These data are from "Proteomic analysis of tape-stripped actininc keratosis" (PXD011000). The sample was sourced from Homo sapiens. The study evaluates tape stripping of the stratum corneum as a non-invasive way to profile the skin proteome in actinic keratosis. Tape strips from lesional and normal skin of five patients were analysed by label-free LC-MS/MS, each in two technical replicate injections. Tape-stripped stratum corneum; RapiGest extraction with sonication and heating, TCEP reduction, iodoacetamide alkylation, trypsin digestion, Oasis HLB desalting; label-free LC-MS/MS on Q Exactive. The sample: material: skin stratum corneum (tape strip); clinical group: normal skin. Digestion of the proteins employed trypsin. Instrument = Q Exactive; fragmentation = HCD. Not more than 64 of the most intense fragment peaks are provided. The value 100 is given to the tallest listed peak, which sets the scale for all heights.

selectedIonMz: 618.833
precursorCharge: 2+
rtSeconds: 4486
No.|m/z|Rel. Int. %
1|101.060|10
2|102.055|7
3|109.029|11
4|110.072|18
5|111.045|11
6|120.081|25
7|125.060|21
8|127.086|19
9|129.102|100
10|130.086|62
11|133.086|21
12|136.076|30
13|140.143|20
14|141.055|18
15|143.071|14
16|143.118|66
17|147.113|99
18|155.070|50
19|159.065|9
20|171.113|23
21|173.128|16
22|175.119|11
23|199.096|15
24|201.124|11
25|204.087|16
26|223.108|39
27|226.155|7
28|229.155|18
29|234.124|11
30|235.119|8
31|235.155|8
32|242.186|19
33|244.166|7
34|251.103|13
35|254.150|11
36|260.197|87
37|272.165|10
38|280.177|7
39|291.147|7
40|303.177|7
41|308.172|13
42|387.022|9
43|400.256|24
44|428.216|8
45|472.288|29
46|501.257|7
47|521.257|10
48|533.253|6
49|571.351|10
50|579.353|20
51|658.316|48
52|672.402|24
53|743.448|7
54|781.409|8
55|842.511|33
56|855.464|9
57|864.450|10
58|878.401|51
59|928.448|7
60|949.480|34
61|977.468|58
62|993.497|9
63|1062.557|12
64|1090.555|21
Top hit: (cam)-RLSEDYGVLK (0.25); or RLSE(cam)DYGVLK (0.05)
Localization is not certain.
Precursor neutral mass: 1235.651 Da
Fragment ions (best match): 102.055 imm(E), 129.102 y1-18, 130.086 y1-17, 136.076 imm(Y), 147.113 y1, 242.186 y2-18, 260.197 y2, 579.353 y5, 658.316 b5, 878.401 b7, 949.480 a8, 977.468 b8, 1062.557 a9, 1090.555 b9